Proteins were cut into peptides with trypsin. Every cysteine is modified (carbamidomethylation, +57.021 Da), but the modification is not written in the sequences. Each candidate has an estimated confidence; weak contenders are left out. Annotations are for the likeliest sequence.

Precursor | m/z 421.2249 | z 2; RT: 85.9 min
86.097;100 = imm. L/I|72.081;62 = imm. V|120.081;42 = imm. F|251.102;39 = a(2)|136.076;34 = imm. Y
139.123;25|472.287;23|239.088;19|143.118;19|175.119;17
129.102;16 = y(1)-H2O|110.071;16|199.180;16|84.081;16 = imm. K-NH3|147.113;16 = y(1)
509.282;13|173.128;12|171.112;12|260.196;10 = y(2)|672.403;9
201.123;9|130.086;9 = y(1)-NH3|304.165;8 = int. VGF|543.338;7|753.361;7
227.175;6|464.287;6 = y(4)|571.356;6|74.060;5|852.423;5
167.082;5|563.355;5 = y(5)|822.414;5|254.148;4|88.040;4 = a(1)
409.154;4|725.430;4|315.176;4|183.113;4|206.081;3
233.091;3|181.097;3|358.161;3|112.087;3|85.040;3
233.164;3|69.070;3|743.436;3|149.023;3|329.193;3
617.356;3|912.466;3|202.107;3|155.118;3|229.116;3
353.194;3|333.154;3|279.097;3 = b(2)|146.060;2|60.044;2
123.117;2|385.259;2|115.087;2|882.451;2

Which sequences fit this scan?
- DYVGFLK - highly likely
Probable second peptide in the scan: VATVSLPR [z=2] - b(2) = 171.112, y(1) = 175.119, y(4) = 472.287, y(5) = 571.356, y(6) = 672.403, y(7) = 743.436